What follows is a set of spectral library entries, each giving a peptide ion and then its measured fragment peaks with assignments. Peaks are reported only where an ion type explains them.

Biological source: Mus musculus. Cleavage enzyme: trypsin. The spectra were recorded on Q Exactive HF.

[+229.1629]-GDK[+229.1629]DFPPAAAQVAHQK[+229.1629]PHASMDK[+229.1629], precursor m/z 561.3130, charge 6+
  x 120.0810; int 176; annotation imm(F)
  x 141.1023; int 30; annotation int PA-CO
  x 143.0815; int 31; annotation int AA
  x 169.0972; int 45; annotation int PA
  x 181.1083; int 19; annotation int AH-CO
  x 195.1129; int 17; annotation int PP
  x 200.1030; int 45; annotation int AQ
  x 207.1239; int 23; annotation int PH-CO
  x 209.1033; int 43; annotation int AH
  x 230.1701; int 333; annotation whole tag
  x 235.1189; int 49; annotation int PH
  x 240.1342; int 39; annotation int PAA
  x 266.1245; int 22; annotation int HQ
  x 266.1496; int 19; annotation int PPA
  x 271.1397; int 25; annotation int AAQ
  x 287.1914; int 14; annotation b1
  x 299.1710; int 14; annotation int AQV
  x 308.1716; int 14; annotation int VAH
  x 311.1707; int 16; annotation int PAAA
  x 337.1612; int 18; annotation int AHQ
  x 337.1866; int 12; annotation int PPAA
  x 370.2081; int 11; annotation int AAQV
  x 376.2754; int 189; annotation y1
  x 380.2415; int 38; annotation b3++
  x 402.2185; int 40; annotation b2
  x 436.2302; int 15; annotation int QVAH
  x 437.7549; int 1000; annotation b4++
  x 439.2293; int 14; annotation int PAAAQ
  x 455.3178; int 29; annotation int K[+229.1629]P
  x 459.2386; int 15; annotation y6++
  x 473.2913; int 11; annotation y2-H2O
  x 486.3232; int 33; annotation int QK[+229.1629]
  x 491.3022; int 50; annotation y2
  x 507.7650; int 11; annotation y7++
  x 511.2893; int 577; annotation b5++
  x 546.3022; int 17; annotation y10+++
  x 569.9835; int 14; annotation y11+++
  x 603.0056; int 11; annotation y12+++
  x 608.3414; int 19; annotation b7++
  x 622.3430; int 35; annotation y3
  x 623.3828; int 14; annotation int HQK[+229.1629]
  x 643.8605; int 85; annotation b8++
  x 679.3795; int 26; annotation b9++
  x 686.3937; int 18; annotation y8++
  x 694.4194; int 19; annotation int AHQK[+229.1629]
  x 709.3748; int 78; annotation y4
  x 741.9161; int 14; annotation y9-NH3++
  x 750.4241; int 18; annotation y9++
  x 780.4124; int 71; annotation y5
  x 818.9523; int 20; annotation y10++
  x 854.4706; int 16; annotation y11++
  x 874.5028; int 22; annotation b4
  x 917.4713; int 26; annotation y6
  x 1014.5237; int 86; annotation y7
  x 1021.5707; int 11; annotation b5
Assignment confidence: 99%

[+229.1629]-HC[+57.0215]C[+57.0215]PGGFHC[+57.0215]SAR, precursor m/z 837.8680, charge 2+
  x 158.0929; int 29; annotation y1-NH3
  x 175.1193; int 180; annotation y1
  x 230.1706; int 1000; annotation whole tag
  x 339.2343; int 118; annotation a1
  x 367.2294; int 140; annotation b1
  x 449.6969; int 51; annotation b6++
  x 493.2191; int 31; annotation y4
  x 527.2615; int 37; annotation b2
  x 659.2966; int 39; annotation a3
  x 687.2927; int 51; annotation b3
  x 898.3885; int 78; annotation b6
  x 988.4427; int 105; annotation y9
  x 1017.4598; int 102; annotation a7
  x 1045.4569; int 89; annotation b7
  x 1308.5032; int 31; annotation y11
Assignment confidence: 99%